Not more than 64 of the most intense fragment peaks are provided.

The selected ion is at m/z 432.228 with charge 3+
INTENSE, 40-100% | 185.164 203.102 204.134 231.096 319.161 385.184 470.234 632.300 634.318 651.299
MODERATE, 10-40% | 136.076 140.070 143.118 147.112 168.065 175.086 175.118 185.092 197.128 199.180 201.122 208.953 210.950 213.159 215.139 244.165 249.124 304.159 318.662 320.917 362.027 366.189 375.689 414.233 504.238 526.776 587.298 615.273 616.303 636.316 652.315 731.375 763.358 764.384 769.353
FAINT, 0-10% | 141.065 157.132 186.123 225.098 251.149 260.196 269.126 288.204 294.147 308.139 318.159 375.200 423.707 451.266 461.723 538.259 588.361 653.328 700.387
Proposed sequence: ELLGLHQAEER, 0.99
Mods: none | Chemical formula: C55H91N17O19 | Monoisotopic mass: 1293.6677 Da | Bonds covered: 7 of 10 | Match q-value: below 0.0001 | Measured neutral mass: 1293.662 Da
Identified fragments: 175.118 -> y1, 304.159 -> y2, 504.238 -> y4, 632.300 -> y5, 769.353 -> y6, 385.184 -> y6++, 470.234 -> y8++, 526.776 -> y9++, 615.273 -> y5-NH3, 308.139 -> y5-NH3++, 461.723 -> y8-NH3++, 215.139 -> a2

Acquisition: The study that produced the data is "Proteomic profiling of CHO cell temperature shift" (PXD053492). The sample was obtained from Cricetulus griseus. The digest was prepared with trypsin. The fragmentation method was HCD, and the measurements were made on Orbitrap Eclipse.